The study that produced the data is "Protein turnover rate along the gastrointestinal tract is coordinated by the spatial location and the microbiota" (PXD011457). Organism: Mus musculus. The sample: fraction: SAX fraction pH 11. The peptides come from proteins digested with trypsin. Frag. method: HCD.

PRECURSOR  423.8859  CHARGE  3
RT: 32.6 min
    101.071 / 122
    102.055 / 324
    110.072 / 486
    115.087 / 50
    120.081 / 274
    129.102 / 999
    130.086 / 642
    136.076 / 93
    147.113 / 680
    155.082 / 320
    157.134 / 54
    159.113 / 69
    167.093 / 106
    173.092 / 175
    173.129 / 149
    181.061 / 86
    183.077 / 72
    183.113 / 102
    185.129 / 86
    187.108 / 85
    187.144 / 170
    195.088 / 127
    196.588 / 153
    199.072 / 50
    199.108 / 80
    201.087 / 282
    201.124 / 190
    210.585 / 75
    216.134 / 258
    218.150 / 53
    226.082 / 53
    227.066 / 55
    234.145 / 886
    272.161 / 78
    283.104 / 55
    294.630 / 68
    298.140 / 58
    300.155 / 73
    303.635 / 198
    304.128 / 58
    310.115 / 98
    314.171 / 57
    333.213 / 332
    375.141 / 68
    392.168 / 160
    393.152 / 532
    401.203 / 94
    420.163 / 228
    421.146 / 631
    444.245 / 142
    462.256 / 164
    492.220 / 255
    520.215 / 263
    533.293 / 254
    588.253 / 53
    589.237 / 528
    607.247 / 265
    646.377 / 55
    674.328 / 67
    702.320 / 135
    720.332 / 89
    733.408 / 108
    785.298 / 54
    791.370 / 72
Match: QDGHVSLAEVSK
Certainty: almost certain, 99%
Mass error: -0.2 ppm
Protein match: Calmin (Clmn, Q8C5W0)
Species: Mus musculus
Ion assignments: 129.102 is y1-H2O, 234.145 is y2, 147.113 is y1, 130.086 is y1-NH3, 421.146 is b4-NH3, 110.072 is imm. H, 333.213 is y3, 102.055 is imm. E, 201.087 is int. AE, 607.247 is b6-NH3, 520.215 is b5-NH3, 216.134 is y2-H2O, 533.293 is y5, 420.163 is b4-H2O, 303.635 is b6-H2O^2, 201.124 is int. SL, 173.092 is int. AE-CO, 462.256 is y4, 173.129 is int. SL-CO, 444.245 is y4-H2O, 195.088 is int. GH, 101.071 is a1, 733.408 is y7, 167.093 is int. GH-CO, 183.113 is int. SL-H2O, 310.115 is int. DGH, 401.203 is int. SLAE, 720.332 is b7-NH3, 185.129 is int. LA, 187.108 is int. VS, 272.161 is int. SLA, 210.585 is b4-H2O^2, 300.155 is int. AEV, 183.077 is int. AE-H2O, 791.370 is b8-NH3, 159.113 is int. VS-CO, 304.128 is b6-NH3^2, 314.171 is int. LAE, 227.066 is b2-NH3, 283.104 is b3-H2O, 646.377 is y6, 157.134 is int. LA-CO, 226.082 is b2-H2O